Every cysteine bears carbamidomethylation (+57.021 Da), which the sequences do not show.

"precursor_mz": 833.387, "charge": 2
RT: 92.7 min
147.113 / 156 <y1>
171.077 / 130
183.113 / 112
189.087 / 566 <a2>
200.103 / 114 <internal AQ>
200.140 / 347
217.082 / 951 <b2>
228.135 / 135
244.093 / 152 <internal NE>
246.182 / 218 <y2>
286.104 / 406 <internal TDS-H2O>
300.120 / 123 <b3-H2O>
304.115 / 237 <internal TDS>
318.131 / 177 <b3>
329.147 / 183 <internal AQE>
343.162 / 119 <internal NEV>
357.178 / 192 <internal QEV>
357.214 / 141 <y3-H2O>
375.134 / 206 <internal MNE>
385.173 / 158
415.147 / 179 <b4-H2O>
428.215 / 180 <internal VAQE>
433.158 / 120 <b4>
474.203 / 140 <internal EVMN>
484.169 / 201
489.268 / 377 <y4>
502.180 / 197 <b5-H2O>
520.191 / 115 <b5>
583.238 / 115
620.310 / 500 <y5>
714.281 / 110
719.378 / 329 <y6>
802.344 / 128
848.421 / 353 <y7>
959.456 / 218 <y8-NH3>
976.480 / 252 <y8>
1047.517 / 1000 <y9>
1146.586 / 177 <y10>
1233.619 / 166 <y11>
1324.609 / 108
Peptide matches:
1. SETDSVAQEVMNEVK: firm, 99%
Elemental formula: C67H112N18O29S
Calculated monoisotopic mass: 1664.7563 Da
Bonds covered: 12 of 14
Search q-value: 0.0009
Source protein: Adhesion protein FadA (HMPREF0397_0399, D5RB14)
Taxon: Fusobacterium nucleatum
Measured neutral mass: 1664.759 Da
Specificity: one end was not made by the enzyme

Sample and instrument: The origin of the sample is Fusobacterium nucleatum subsp. nucleatum ATCC 23726. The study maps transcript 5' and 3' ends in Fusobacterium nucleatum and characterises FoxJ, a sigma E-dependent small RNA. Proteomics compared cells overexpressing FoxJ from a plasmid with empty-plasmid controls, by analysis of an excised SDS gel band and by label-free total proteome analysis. Protein digestion was performed with trypsin. How were the spectra acquired? On Orbitrap Fusion, using HCD.